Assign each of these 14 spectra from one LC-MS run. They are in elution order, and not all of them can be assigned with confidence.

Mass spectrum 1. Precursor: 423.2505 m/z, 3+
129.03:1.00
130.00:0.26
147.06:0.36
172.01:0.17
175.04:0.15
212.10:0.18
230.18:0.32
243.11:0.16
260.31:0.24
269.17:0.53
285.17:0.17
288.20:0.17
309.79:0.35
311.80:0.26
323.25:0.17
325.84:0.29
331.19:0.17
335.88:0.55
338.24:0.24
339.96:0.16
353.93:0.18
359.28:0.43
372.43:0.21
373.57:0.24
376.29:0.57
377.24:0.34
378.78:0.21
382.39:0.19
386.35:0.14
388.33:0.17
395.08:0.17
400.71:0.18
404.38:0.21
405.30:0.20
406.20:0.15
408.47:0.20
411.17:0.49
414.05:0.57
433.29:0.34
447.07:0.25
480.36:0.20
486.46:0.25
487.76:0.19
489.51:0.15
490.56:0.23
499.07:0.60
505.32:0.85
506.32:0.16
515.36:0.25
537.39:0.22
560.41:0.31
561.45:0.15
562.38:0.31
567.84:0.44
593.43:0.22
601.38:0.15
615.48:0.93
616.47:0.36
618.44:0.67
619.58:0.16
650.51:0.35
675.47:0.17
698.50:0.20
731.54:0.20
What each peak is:
y1	147.06
b4²⁺	269.17
y6²⁺	309.79
b2	323.25
b5²⁺	325.84
y4	376.29
b6²⁺	382.39
b7²⁺	447.07
y5	505.32
y5 isotope	506.32
b4	537.39
y6	618.44
y6 isotope	619.58
b5	650.51
y7	731.54
Peptide: [Carbamidomethyl]-KHTLIIEGATK
Estimated probability: 0.25
Not ruled out: KH[Carbamidomethyl]TLIIEGATK (0.25); K[Carbamidomethyl]HTLIIEGATK (0.20)
These differ only in where the modification sits.
Precursor neutral mass: 1266.730 Da

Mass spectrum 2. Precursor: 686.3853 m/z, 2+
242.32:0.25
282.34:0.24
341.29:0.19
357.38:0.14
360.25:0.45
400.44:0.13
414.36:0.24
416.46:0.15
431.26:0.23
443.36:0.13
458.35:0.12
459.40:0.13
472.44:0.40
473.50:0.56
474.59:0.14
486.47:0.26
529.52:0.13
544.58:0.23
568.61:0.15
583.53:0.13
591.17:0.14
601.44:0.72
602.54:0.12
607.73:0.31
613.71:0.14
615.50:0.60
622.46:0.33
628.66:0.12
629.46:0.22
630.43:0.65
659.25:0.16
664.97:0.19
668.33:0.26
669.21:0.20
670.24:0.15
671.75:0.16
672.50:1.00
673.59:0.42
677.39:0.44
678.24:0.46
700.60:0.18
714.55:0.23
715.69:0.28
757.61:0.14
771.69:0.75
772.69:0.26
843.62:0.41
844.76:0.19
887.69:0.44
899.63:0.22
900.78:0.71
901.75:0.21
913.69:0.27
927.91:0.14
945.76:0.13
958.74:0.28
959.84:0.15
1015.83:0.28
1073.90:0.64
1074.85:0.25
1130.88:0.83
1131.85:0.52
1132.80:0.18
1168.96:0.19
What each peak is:
b2-NH3	282.34
b3	414.36
y3	416.46
b4	529.52
y4	544.58
y10²⁺	601.44
y5	615.50
prec-H2O²⁺	677.39
y6	714.55
b6	757.61
y7	843.62
y7 isotope	844.76
y8	958.74
y8 isotope	959.84
y9	1073.90
y9 isotope	1074.85
Peptide: [Carbamidomethyl]-LKDDEVAQLRK
Estimated probability: 0.45
Not ruled out: LKDDEVAQLRK[Carbamidomethyl] (0.10); LK[Carbamidomethyl]DDEVAQLRK (0.05)
These differ only in where the modification sits.
Precursor neutral mass: 1370.756 Da

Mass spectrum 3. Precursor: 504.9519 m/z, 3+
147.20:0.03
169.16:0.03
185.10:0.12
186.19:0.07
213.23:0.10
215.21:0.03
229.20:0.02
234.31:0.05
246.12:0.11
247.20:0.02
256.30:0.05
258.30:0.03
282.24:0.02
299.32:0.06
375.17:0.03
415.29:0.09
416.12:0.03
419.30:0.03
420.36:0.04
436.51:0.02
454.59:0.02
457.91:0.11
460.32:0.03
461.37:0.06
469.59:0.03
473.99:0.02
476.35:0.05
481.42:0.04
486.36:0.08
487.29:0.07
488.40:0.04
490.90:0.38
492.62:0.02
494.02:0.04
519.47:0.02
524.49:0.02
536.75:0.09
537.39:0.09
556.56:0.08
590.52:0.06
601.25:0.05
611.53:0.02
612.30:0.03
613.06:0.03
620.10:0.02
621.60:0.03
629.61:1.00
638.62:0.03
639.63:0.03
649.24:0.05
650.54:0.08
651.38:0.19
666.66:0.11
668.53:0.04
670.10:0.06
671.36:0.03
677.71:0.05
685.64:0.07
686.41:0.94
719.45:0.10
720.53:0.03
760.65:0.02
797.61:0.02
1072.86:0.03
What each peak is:
y1	147.20
y2	234.31
b2	256.30
y7-H2O²⁺	415.29
y12³⁺	457.91
y4	461.37
y9²⁺	536.75
y5	590.52
y11²⁺	629.61
b6	666.66
y6	719.45
y6 isotope	720.53
Peptide: [Carbamyl]-VLGKPKQEELNSK
Estimated probability: 0.85
Not ruled out: none close
Matched intensity: 33%
Source protein: Myosin light chain 3 (Myl3, P09542)
Precursor neutral mass: 1511.834 Da

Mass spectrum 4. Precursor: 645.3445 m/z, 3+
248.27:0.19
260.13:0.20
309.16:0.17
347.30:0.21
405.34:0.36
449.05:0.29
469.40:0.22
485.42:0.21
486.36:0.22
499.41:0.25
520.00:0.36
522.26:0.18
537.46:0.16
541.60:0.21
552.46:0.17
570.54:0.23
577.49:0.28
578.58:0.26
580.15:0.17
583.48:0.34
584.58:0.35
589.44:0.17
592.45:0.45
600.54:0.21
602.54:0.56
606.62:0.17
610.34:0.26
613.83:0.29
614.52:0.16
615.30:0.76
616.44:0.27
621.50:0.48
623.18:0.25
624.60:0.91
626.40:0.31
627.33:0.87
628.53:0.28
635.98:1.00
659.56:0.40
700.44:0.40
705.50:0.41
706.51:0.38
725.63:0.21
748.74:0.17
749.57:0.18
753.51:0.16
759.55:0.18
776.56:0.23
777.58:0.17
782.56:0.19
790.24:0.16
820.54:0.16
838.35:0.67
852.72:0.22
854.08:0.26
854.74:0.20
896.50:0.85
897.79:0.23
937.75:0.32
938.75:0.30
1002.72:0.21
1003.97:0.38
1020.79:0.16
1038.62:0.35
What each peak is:
y2	248.27
b2	260.13
y3	347.30
y8²⁺	449.05
b7²⁺	469.40
b4	486.36
y9²⁺	499.41
b8²⁺	520.00
y6	700.44
y14²⁺	838.35
y8	896.50
b8	1038.62
Peptide: VC[Carbamidomethyl]LLHEK[Carbamidomethyl]TPVSEHVTK
Estimated probability: 0.40
Not ruled out: VC[Carbamidomethyl]LLHE[Carbamidomethyl]KTPVSEHVTK (0.15); VC[Carbamidomethyl]LLH[Carbamidomethyl]EKTPVSEHVTK (0.15)
These differ only in where the modification sits.
Precursor neutral mass: 1933.012 Da

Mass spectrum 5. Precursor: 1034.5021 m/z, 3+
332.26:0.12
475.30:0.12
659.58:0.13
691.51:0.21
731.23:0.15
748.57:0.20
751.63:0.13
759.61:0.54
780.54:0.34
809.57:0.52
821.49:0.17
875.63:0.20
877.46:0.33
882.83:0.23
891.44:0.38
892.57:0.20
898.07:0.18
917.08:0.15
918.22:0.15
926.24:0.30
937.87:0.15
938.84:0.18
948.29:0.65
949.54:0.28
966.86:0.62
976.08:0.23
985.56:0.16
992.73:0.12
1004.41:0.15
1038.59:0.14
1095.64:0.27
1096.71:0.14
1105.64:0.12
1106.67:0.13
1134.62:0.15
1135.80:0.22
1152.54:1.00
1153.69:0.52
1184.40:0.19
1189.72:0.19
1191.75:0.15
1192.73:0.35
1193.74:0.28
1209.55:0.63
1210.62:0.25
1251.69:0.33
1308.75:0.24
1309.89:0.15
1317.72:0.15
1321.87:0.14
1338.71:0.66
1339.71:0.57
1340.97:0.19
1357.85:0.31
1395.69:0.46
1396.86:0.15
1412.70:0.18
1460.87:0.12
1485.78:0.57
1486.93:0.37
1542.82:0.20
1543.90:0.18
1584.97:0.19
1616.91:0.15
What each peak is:
y4	475.30
b10²⁺	659.58
y6	691.51
b12²⁺	759.61
b14²⁺	882.83
y8	891.44
y8 isotope	892.57
b15-H2O²⁺	917.08
b15²⁺	926.24
y9	1038.59
y10-H2O	1134.62
y10	1152.54
y10 isotope	1153.69
b9	1189.72
y11	1251.69
b10	1317.72
y12	1338.71
y12 isotope	1339.71
y13	1485.78
y13 isotope	1486.93
y14	1584.97
b13	1616.91
Peptide: [Carbamidomethyl]-FLEEAKNHYQAEVFSVNFAESEEAKK
Estimated probability: 0.20
Not ruled out: FLEEAKNH[Carbamidomethyl]YQAEVFSVNFAESEEAKK (0.20); FLEEAK[Carbamidomethyl]NHYQAEVFSVNFAESEEAKK (0.10)
These differ only in where the modification sits.
Precursor neutral mass: 3100.484 Da

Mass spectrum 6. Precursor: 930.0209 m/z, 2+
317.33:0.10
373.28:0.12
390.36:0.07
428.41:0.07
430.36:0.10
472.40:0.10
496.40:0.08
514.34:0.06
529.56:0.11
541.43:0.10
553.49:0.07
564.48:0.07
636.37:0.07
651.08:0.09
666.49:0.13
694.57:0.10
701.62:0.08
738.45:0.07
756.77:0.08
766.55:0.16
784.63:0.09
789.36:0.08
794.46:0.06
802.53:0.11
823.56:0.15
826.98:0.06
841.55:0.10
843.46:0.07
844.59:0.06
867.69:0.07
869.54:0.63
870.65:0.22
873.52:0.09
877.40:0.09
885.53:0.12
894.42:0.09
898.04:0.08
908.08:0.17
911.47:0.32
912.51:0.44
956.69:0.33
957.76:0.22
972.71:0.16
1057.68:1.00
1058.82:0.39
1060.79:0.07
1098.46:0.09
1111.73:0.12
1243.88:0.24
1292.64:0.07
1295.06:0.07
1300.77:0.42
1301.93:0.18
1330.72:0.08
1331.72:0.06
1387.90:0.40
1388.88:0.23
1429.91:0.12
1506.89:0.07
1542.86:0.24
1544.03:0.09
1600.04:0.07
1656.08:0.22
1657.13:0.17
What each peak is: nothing assigned
Peptide: not identified
Precursor neutral mass: 1858.027 Da

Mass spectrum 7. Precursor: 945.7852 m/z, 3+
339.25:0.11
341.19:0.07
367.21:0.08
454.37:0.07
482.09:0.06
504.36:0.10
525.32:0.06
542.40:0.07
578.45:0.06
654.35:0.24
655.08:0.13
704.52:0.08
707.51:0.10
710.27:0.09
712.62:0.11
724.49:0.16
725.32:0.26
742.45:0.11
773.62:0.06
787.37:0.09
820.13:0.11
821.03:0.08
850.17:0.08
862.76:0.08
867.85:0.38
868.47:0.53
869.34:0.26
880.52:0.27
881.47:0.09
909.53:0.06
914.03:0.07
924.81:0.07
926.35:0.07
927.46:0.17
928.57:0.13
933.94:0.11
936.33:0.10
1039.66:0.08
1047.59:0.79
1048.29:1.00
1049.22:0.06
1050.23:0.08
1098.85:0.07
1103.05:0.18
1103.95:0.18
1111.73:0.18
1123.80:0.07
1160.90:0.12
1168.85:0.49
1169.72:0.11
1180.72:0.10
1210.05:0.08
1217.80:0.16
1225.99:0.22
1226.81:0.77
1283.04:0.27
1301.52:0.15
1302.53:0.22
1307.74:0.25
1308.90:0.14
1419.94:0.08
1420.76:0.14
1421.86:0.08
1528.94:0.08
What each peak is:
b4-H2O	367.21
b5-H2O	482.09
y12²⁺	654.35
y6	712.62
b7-NH3	725.32
b7	742.45
y15²⁺	820.13
y8	880.52
y8 isotope	881.47
b17²⁺	914.03
y17²⁺	933.94
y19²⁺	1047.59
y20²⁺	1111.73
y10	1123.80
y21²⁺	1168.85
y22²⁺	1225.99
y23²⁺	1283.04
y12	1307.74
y12 isotope	1308.90
Peptide: EAALN[Deamidated]NQPMQVMAEPSNEPAPALFHK
Estimated probability: 0.45
Not ruled out: EAALNN[Deamidated]QPMQVMAEPSNEPAPALFHK (0.35); EAALNNQ[Deamidated]PMQVMAEPSNEPAPALFHK (0.10)
These differ only in where the modification sits.
Source protein: Histone-lysine N-methyltransferase Smyd1 (Smyd1, P97443)
Precursor neutral mass: 2834.334 Da

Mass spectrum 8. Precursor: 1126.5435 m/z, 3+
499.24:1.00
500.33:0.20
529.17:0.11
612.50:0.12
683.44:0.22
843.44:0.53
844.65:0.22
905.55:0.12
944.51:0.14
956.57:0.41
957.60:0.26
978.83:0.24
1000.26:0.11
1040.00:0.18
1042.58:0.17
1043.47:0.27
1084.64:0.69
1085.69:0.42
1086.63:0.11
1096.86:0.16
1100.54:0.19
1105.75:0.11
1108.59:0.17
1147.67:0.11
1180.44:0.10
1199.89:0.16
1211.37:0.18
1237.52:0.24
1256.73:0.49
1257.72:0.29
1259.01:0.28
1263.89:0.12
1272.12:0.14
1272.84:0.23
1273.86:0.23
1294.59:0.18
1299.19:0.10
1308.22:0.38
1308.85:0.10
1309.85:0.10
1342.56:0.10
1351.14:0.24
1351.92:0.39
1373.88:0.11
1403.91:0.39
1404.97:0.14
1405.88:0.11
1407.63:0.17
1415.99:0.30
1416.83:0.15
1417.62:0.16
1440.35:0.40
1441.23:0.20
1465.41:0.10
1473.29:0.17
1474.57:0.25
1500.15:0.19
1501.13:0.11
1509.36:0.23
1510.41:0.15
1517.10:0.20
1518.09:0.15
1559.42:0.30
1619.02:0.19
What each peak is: nothing assigned
Peptide: unassigned
Precursor neutral mass: 3376.609 Da

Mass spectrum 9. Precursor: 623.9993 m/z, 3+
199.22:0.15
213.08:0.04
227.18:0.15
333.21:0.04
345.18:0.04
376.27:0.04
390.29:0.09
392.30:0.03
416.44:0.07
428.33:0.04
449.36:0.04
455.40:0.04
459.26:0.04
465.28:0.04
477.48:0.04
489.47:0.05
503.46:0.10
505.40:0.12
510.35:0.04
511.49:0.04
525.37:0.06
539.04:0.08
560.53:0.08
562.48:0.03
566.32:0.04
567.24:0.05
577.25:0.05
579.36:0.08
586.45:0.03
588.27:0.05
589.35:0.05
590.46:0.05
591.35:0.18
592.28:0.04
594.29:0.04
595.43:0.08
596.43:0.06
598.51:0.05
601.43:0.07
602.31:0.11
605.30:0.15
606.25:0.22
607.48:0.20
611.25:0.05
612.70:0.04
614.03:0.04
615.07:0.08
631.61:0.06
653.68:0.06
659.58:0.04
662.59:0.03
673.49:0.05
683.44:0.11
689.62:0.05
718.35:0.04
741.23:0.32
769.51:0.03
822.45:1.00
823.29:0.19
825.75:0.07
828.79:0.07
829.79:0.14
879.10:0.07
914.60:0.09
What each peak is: nothing assigned
Peptide: no reliable match
Precursor neutral mass: 1868.976 Da

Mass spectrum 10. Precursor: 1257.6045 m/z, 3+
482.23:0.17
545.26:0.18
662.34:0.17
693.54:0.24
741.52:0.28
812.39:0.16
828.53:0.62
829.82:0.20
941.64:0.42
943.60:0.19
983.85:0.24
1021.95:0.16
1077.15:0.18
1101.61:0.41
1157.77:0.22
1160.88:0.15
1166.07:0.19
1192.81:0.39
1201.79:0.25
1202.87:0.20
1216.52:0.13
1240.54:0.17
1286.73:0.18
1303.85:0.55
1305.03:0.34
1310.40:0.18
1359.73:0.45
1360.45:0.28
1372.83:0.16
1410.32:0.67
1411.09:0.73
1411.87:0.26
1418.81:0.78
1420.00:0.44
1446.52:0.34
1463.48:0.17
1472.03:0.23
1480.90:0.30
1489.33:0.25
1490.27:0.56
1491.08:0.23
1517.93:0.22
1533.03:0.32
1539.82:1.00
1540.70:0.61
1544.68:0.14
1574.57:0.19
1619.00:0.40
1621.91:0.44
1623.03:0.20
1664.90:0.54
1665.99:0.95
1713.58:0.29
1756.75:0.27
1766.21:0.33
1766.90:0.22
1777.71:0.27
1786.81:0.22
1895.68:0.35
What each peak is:
y7	741.52
y8	828.53
y9	941.64
y18²⁺	983.85
y10	1101.61
y12-NH3	1286.73
y12	1303.85
y12 isotope	1305.03
y25²⁺	1359.73
y26²⁺	1410.32
y13	1418.81
y13 isotope	1420.00
b27²⁺	1472.03
y28²⁺	1489.33
y29²⁺	1539.82
y15	1619.00
y31²⁺	1664.90
y16	1766.21
Peptide: AQELSYTSATTTDQHGLAEFSIDTTC[Carbamidomethyl]ISGSSLHIK at M+1
Estimated probability: 0.85
Not ruled out: none close
Matched intensity: 42%
Source protein: Murinoglobulin-1 (Mug1, P28665)
Precursor neutral mass: 3769.792 Da (M+1 peak)

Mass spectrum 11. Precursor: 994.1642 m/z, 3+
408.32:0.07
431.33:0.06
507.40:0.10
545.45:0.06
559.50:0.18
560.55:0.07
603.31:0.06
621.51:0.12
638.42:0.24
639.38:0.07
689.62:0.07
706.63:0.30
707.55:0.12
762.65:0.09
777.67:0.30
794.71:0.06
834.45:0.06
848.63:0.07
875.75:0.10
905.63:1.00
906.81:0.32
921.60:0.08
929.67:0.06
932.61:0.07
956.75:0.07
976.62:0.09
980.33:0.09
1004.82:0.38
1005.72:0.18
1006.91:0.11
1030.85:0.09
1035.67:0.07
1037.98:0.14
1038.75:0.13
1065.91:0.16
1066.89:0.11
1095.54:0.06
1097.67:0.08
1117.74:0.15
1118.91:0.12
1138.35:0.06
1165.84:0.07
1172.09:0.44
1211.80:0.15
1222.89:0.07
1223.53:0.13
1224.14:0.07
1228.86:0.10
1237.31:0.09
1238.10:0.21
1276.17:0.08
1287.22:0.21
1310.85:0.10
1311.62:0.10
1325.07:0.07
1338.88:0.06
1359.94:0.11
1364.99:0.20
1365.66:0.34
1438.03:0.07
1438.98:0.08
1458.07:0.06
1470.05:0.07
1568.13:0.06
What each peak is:
b4	408.32
y4	431.33
b5	507.40
y6	559.50
y6 isotope	560.55
b6-NH3	621.51
b6	638.42
b6 isotope	639.38
y7-NH3	689.62
y7	706.63
y7 isotope	707.55
y8	777.67
y9	848.63
y10	905.63
y10 isotope	906.81
b9	921.60
b17²⁺	932.61
b18-H2O²⁺	980.33
y11	1004.82
y11 isotope	1005.72
y20²⁺	1030.85
b10	1035.67
y12	1117.74
y12 isotope	1118.91
b22²⁺	1138.35
y23²⁺	1172.09
b23²⁺	1211.80
y13-NH3 or y24-H2O²⁺	1228.86
y24²⁺	1238.10
y25²⁺	1287.22
y14	1359.94
y27²⁺	1365.66
Peptide: NHGVVMPDANKEN[Deamidated]TLNQLVGAAFGAAGQR
Estimated probability: 0.55
Not ruled out: NHGVVMPDANKENTLN[Deamidated]QLVGAAFGAAGQR (0.20); NHGVVMPDAN[Deamidated]KENTLNQLVGAAFGAAGQR (0.10); NHGVVMPDANKENTLNQ[Deamidated]LVGAAFGAAGQR (0.10)
These differ only in where the modification sits.
Source protein: Methylmalonate-semialdehyde/malonate-semialdehyde dehydrogenase [acylating], mitochondrial (Aldh6a1, Q9EQ20)
Precursor neutral mass: 2979.471 Da

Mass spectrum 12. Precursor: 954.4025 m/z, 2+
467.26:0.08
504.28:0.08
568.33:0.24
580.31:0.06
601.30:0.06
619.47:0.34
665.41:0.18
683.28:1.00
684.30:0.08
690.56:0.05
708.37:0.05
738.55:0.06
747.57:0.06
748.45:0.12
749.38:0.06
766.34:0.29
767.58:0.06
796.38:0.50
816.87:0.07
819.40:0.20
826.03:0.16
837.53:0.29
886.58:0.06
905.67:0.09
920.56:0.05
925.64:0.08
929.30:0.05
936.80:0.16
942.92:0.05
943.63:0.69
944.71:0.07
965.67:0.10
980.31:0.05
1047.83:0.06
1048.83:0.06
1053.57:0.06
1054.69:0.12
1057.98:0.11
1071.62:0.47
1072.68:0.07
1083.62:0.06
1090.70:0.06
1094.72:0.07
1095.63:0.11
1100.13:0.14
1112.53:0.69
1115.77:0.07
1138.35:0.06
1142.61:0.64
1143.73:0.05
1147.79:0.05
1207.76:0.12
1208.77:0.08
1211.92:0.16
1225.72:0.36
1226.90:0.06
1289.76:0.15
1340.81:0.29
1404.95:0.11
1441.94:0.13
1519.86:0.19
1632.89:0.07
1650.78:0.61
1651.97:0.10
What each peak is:
y3	467.26
b4	504.28
y4	568.33
b5-H2O	601.30
b5	619.47
y5-H2O	665.41
y5	683.28
y5 isotope	684.30
a6	738.55
b6-H2O	748.45
b6-H2O isotope	749.38
b6	766.34
y6	796.38
b7-H2O	819.40
y13²⁺	826.03
b7	837.53
y7-H2O	925.64
y7	943.63
y7 isotope	944.71
b8	965.67
y8-H2O	1053.57
y8-NH3	1054.69
y8	1071.62
y8 isotope	1072.68
b9-H2O	1094.72
b9-NH3	1095.63
b9	1112.53
y9	1142.61
y9 isotope	1143.73
b10-H2O	1207.76
b10	1225.72
b10 isotope	1226.90
y10	1289.76
b11	1340.81
y11	1404.95
b12	1441.94
y12	1519.86
y13-H2O	1632.89
y13	1650.78
y13 isotope	1651.97
Peptide: [Carbamidomethyl]-TVMDDFAQFLDTC[Carbamidomethyl]C[Carbamidomethyl]K
Estimated probability: 0.65
Not ruled out: none close
Precursor neutral mass: 1906.790 Da

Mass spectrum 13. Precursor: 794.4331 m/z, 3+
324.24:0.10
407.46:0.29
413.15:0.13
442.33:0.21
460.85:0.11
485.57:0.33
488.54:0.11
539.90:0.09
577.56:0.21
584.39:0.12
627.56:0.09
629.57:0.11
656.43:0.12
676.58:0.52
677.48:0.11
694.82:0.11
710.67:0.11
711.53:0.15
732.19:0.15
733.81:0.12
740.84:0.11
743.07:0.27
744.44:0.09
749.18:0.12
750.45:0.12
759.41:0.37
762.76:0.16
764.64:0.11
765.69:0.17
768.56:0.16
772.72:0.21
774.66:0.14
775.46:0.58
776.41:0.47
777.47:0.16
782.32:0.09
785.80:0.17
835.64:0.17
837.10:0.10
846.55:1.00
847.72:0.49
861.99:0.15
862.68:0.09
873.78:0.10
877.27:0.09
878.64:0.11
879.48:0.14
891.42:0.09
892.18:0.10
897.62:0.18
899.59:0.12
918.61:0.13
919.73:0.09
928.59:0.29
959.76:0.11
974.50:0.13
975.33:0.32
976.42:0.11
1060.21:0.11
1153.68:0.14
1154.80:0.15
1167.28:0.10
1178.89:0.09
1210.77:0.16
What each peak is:
y3	407.46
y5	577.56
b5	584.39
y6	676.58
y6 isotope	677.48
y14²⁺	743.07
b14²⁺	768.56
y7	775.46
y8	846.55
y8 isotope	847.72
b8-H2O	879.48
b8	897.62
y17²⁺	899.59
y9	959.76
b10	1153.68
Peptide: YN[Deamidated]TFGEALKQPDGIAVVGIFLK
Estimated probability: 0.40
Not ruled out: YNTFGEALKQ[Deamidated]PDGIAVVGIFLK (0.35)
These differ only in where the modification sits.
Precursor neutral mass: 2380.277 Da

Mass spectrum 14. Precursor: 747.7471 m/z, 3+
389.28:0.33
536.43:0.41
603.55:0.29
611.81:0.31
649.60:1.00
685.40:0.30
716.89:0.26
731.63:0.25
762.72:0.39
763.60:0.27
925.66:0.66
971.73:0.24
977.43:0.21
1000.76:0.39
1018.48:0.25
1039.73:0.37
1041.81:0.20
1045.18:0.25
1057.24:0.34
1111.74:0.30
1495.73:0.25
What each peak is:
y3	389.28
y4	536.43
y10-H2O²⁺	603.55
y5	649.60
b13-H2O²⁺	731.63
y6	762.72
y7	925.66
y17²⁺	1000.76
b9	1018.48
y8	1039.73
y18²⁺	1057.24
Peptide: KLDQDTVFALANYILFK[Carbamidomethyl]GK
Estimated probability: 0.65
Not ruled out: KLDQDTVFALANYILFKGK[Carbamidomethyl] (0.05)
These differ only in where the modification sits.
Precursor neutral mass: 2240.219 Da

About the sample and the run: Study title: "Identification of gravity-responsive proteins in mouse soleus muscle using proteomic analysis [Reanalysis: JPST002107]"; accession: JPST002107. Sample species: Mus musculus. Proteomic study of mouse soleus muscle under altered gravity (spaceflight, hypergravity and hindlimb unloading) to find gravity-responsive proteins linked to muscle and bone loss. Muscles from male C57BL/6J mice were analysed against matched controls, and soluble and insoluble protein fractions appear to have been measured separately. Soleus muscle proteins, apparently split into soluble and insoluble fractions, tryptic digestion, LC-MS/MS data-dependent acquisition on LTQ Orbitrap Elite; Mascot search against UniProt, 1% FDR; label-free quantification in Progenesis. Proteolysis was carried out with trypsin. Spectra were recorded on LTQ Orbitrap Elite using CID fragmentation. Expect fragment mass errors of up to 0.5 m/z.